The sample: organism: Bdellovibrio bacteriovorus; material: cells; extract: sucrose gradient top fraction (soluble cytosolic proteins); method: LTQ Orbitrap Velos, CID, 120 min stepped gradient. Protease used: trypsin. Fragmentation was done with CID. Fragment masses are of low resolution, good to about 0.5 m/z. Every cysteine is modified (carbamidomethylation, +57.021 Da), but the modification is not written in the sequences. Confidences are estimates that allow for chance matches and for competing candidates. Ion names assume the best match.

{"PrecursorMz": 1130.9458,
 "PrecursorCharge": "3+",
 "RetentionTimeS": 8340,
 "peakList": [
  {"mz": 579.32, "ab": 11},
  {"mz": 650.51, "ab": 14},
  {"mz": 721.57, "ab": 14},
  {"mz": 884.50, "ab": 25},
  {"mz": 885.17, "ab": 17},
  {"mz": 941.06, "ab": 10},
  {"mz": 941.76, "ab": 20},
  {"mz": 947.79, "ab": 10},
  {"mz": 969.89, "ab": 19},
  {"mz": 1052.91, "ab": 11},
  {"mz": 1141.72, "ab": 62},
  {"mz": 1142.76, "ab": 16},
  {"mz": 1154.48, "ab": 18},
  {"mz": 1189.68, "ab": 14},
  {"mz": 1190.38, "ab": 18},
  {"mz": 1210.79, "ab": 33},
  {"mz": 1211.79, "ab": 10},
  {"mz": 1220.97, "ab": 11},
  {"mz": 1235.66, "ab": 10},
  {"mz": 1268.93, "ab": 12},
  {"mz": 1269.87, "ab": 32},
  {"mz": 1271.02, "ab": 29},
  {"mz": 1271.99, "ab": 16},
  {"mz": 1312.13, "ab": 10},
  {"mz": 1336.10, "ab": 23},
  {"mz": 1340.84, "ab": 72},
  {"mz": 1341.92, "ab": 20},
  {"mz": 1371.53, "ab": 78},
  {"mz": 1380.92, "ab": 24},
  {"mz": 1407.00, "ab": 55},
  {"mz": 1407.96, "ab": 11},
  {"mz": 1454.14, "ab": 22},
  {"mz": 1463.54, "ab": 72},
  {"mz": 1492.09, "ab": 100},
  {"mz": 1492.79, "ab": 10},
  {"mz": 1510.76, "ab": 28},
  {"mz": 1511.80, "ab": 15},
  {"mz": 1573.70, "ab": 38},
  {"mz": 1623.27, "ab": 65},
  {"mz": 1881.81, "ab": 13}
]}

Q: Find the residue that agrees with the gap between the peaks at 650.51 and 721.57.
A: Gap: 71.06 | Match: alanine (A) | Residue mass: 71.04

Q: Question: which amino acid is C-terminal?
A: It is lysine (K).

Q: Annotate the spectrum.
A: 579.32 y5 | 650.51 y6 +A | 721.57 y7 +A | 1141.72 y11 | 1269.87 y12 +Q | 1340.84 y13 +A | 1454.14 y14 +I | 1510.76 y15 +G | 884.50 b8 | 1210.79 b11 +GRI | 1380.92 b13 +GI | 941.06 b18++ | 969.89 b19++ +G | 1154.48 b23++ | 1189.68 b24++ +A | 1336.10 b26++ +YE | 1371.53 b27++ +A | 1407.00 b28++ +A | 1463.54 b29++ +L | 1492.09 b30++ +G | 1573.70 b31++ +Y | 1623.27 b32++ +V | 1492.79 y15-H2O | 1052.91 b21-H2O++ | 1142.76 y11 iso1 | 1211.79 b11 iso1 | 1271.02 y12 iso1 | 1341.92 y13 iso1 | 1511.80 y15 iso1

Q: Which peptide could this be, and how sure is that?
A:
1. IAIETLNEGRIGIGAQMIGIAQGAYEAALGYVK	high

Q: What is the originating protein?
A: Short/branched chain specific acyl-CoA dehydrogenase, mitochondrial (AZI85_09590, A0A150WE35, Bdellovibrio bacteriovorus), residues 242 to 274; it is shared, with other genes numbering 2.

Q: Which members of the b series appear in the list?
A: b8, b11, b13, b18, b19, b23, b24, b26, b27, b28, b29, b30, b31 and b32.

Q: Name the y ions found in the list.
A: y5, y6, y7, y11, y12, y13, y14 and y15.